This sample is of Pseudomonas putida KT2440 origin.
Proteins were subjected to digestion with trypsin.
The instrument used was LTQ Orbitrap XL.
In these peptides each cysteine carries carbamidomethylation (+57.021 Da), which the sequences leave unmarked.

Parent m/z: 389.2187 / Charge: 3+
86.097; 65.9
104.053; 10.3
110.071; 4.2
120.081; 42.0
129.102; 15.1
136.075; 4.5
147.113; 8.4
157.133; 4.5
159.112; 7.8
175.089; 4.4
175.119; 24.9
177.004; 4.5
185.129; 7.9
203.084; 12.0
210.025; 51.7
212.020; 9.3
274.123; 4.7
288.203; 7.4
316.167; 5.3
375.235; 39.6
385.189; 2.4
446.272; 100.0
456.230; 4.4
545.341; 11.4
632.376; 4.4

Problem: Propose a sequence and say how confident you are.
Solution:
* IAMAFSVASLR	0.99

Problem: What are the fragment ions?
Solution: 175.12 (y1); 288.20 (y2); 375.24 (y3); 446.27 (y4); 545.34 (y5); 632.38 (y6); 185.13 (b2); 316.17 (b3); 157.13 (a2); 175.09 (internal AM-28); 203.08 (internal AM); 274.12 (internal AMA); 86.10 (imm L/I); 104.05 (imm M); 120.08 (imm F)

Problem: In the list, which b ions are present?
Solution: b2 and b3.

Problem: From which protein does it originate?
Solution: 3-phosphoshikimate 1-carboxyvinyltransferase (aroA, Q88M05), residues 699 to 709.